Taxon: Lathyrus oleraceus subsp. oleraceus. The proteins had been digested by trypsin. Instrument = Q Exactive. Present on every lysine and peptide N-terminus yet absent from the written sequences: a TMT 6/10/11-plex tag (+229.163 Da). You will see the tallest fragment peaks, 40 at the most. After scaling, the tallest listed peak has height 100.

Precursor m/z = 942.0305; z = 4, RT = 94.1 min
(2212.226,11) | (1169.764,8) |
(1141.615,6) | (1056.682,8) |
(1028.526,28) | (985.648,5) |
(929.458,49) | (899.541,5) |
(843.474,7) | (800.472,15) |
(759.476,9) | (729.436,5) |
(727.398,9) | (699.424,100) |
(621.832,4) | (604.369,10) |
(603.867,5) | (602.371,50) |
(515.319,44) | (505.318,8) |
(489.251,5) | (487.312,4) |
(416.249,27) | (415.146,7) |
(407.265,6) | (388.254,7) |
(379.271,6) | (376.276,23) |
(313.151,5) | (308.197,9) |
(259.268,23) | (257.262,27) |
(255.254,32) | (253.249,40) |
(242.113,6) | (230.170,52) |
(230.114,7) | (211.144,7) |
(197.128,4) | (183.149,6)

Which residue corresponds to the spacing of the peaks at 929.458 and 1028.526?
It works out to 99.068, which fits valine (V) (residue mass 99.068).

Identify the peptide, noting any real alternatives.
1) WVPDSDVITQILEEKYPSPPLVTPPEK (confidence 0.99)

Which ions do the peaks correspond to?
376.276  y_1
505.318  y_2
602.371  y_3
699.424  y_4
800.472  y_5
899.541  y_6
603.867  y_9++
416.249  b_1
515.319  b_2
727.398  b_4
929.458  b_6
1028.526  b_7
1141.615  b_8
2212.226  b_15
487.312  y_2-H2O
388.254  a_1
183.149  int. PL-CO
197.128  int. VP
211.144  int. PL
230.114  int. TQ
308.197  int. PPL
407.265  int. PPLV
415.146  int. PDSD
729.436  int. LEEK
230.170  intact tag